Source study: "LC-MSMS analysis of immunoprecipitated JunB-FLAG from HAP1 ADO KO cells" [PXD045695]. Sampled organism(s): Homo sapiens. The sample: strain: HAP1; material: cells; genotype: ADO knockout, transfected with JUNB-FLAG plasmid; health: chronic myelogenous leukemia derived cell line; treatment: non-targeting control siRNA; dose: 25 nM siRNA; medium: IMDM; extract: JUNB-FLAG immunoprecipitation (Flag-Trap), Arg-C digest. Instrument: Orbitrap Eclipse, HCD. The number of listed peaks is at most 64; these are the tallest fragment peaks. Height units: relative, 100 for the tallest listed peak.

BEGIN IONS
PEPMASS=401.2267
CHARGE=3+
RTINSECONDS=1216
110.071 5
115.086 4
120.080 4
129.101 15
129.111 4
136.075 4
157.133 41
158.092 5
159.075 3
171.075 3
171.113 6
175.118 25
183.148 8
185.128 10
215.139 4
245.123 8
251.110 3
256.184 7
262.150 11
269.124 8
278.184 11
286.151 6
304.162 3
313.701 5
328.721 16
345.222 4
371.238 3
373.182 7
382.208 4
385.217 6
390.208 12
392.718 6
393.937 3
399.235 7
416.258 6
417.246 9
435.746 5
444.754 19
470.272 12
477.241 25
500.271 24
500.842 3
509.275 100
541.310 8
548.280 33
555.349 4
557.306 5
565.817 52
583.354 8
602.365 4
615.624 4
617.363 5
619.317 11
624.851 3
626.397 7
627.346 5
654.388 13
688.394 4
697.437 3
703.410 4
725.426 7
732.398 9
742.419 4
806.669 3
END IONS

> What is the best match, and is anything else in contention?
ALERLAASQSR, high, 99%

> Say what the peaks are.
157.13 a2 | 158.09 y1-NH3 | 159.08 int. AS | 175.12 y1 | 185.13 b2 | 245.12 y2-NH3 | 262.15 y2 | 286.15 int. ER | 373.18 y3-NH3 | 390.21 y3 | 399.24 int. LER | 435.75 y8-H2O(2+) | 444.75 y8(2+) | 470.27 b4 | 477.24 y4 | 500.27 y9-H2O(2+) | 509.28 y9(2+) | 548.28 y5 | 557.31 y10-NH3(2+) | 565.82 y10(2+) | 583.35 b5 | 619.32 y6 | 626.40 a6 | 654.39 b6 | 697.44 a7 | 725.43 b7 | 732.40 y7

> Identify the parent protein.
Insulin-like growth factor-binding protein 4 (IGFBP4, P22692), residues 181 to 191.

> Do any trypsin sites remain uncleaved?
The enzyme failed to cut after R4, giving a count of 1.

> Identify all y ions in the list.
y1, y2, y3, y4, y5, y6, y7, y8, y9 and y10.